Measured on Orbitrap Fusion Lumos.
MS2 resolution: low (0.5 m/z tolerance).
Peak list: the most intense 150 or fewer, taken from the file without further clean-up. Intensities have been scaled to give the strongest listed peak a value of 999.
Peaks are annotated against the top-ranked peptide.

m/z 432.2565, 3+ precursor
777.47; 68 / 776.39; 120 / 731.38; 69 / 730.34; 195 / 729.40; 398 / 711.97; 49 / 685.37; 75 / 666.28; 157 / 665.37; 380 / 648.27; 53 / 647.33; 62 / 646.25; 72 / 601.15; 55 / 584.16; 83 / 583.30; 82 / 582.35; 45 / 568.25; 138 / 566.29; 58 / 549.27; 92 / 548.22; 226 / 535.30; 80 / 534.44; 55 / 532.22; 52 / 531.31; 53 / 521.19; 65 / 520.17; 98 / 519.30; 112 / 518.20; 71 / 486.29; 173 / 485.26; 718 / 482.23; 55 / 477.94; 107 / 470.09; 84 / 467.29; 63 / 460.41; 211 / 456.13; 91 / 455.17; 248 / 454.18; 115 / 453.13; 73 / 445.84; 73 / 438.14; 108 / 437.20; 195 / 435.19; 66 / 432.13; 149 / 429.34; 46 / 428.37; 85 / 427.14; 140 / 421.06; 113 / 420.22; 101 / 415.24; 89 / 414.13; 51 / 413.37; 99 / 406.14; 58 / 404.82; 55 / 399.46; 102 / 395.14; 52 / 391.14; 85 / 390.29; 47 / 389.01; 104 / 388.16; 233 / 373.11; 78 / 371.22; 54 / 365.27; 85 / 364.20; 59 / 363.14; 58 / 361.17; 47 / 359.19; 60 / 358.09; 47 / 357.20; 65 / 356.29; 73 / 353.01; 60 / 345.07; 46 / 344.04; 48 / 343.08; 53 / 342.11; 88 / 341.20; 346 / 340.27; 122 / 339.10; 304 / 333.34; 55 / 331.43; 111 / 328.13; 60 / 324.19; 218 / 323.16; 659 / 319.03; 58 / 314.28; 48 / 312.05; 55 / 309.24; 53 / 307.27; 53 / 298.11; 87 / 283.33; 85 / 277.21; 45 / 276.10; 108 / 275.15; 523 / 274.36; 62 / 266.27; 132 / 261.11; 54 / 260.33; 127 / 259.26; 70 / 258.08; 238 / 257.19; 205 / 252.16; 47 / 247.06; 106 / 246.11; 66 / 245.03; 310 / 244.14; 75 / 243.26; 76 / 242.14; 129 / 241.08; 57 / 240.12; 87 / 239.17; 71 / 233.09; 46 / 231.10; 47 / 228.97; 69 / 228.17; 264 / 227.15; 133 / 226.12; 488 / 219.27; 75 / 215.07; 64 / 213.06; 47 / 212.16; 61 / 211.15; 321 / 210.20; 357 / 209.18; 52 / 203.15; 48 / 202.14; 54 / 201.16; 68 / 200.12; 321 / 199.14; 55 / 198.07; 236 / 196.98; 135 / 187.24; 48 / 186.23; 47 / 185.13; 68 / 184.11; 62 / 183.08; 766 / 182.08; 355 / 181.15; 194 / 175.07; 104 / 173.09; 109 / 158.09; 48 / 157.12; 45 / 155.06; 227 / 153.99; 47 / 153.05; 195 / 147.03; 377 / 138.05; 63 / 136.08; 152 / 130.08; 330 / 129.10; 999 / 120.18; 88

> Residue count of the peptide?
Length: 11 residues.

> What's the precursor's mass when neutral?
First m/z − 1.00728, then × 3: 1293.748 Da.

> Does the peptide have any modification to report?
Yes, it is modified: oxidation on M7.

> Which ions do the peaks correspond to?
y1-H2O = 129.10 | y1 = 147.03 | a2 = 200.12 | b2 = 228.17 | y2-H2O = 257.19 | y2 = 275.15 | b3-H2O or b6-H2O²⁺ = 323.16 | b3 = 341.20 | y6²⁺ = 365.27 | y3 = 388.16 | b4-H2O = 420.22 | b8²⁺ = 454.18 | y8²⁺ = 477.94 | y4 = 485.26 | y4 iso1 = 486.29 | b5 = 566.29 | y6 = 729.40 | y6 iso1 = 730.34

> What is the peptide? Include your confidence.
QVLPQPM(ox)PIKK
Confidence: 99%

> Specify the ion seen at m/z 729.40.
m/z 729.40 is labelled y6, which refers to the last 6 residues (PMPIKK), charge 1+.

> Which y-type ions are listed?
y1, y2, y3, y4, y6 and y8.

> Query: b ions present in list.
b2, b3, b5 and b8.

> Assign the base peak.
The signal at m/z 129.10 corresponds to y1-H2O, namely the last residue (K), charge 1+ after loss of water.